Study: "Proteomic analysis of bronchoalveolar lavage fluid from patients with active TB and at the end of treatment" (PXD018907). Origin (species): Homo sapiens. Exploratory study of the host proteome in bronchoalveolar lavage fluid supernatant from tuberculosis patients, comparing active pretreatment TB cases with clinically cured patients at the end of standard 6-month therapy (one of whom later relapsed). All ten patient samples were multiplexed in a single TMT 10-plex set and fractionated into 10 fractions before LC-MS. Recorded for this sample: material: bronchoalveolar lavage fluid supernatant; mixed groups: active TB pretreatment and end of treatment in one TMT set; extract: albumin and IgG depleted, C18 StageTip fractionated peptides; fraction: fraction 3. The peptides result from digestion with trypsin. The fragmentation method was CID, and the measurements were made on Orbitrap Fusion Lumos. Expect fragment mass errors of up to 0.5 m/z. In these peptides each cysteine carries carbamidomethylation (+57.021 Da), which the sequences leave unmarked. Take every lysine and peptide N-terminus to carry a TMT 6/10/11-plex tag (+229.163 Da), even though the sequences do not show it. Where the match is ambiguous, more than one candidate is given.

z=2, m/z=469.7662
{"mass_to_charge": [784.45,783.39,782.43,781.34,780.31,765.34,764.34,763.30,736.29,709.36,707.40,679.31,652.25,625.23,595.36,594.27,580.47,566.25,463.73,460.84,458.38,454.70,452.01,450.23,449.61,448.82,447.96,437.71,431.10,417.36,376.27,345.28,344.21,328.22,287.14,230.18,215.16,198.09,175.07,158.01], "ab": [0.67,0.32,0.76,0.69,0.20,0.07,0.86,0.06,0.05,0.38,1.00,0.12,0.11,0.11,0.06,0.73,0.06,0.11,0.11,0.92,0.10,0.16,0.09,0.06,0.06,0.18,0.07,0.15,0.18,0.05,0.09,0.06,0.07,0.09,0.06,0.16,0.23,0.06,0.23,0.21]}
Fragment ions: y1 = 175.07, y6 = 652.25, b1 = 287.14, b2 = 344.21, b3 = 431.10, b4 = 594.27, b5 = 707.40, b6 = 764.34, y1-NH3 = 158.01, y3-NH3 = 328.22, a4 = 566.25, a5 = 679.31, a6 = 736.29, precursor-H2O++ = 460.84, b6 13C = 765.34
Top hit: GGSYLGR
Est. probability: 99%
Lower-ranked matches: none close
Chemical formula: C38[13C]4H68N11[15N]O12; Bond coverage: 6 of 6; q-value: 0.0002; Source protein: Sulfhydryl oxidase 1 (QSOX1, O00391); Protein positions: 195-201; Species: Homo sapiens; Measured neutral mass: 937.518 Da; Residues whose order the peaks leave open: none